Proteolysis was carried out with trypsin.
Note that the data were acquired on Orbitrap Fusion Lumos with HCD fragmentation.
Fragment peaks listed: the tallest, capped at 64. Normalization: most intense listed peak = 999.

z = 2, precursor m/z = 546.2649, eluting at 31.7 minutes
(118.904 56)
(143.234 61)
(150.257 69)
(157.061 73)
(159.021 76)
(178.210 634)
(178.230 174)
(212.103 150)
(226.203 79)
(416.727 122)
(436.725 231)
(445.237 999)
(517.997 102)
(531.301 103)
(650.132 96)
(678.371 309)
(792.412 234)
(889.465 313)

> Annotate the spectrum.
531.301 = y3 +K(+114.04)NR, 678.371 = y4 +F, 792.412 = y5 +N, 889.465 = y6 +P, 445.237 = y6++, 436.725 = y6-NH3++, 212.103 = internal PN

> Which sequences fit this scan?
#1 SDPNFK(+114.04)NR | 99%

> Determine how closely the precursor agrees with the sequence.
Calculated m/z 546.2651 implies an error of -0.3 ppm.

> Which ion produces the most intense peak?
The peak at m/z 445.237 belongs to y6++, i.e. the last 6 residues (PNFKNR), charge 2+.